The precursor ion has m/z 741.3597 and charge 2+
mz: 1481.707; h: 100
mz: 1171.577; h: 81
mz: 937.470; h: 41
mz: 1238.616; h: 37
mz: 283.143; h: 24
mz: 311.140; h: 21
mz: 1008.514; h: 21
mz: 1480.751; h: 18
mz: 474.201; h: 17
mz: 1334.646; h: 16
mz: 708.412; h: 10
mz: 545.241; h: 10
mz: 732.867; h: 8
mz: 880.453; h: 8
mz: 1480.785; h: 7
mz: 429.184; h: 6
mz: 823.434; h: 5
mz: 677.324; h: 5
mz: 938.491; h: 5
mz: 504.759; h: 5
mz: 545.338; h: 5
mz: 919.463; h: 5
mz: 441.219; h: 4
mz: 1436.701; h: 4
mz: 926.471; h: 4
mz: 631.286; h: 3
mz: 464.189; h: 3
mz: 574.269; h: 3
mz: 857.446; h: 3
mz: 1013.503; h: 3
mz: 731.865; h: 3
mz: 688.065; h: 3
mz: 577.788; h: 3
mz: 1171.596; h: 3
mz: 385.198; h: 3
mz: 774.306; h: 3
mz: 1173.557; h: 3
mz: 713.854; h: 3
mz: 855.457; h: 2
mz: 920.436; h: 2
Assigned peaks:
* 545.338 = y4
* 708.412 = y5 +Y
* 823.434 = y6 +D
* 880.453 = y7 +G
* 937.470 = y8 +G
* 1008.514 = y9 +A
* 504.759 = y9²⁺
* 1171.577 = y10 +Y
* 1334.646 = y11 +Y
* 311.140 = b2 +FY
* 474.201 = b3 +Y
* 545.241 = b4 +A
* 774.306 = b7 +GGD
* 919.463 = y8-H2O
* 920.436 = y8-NH3
* 577.788 = y10-NH3²⁺
* 283.143 = a2
* 1481.707 = prec
What it could be:
- FYYAGGDYK(cam)VNK - moderate

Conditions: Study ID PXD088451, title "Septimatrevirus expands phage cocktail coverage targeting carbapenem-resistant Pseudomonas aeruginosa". Protease used: trypsin. Mass spectrometer: timsTOF HT.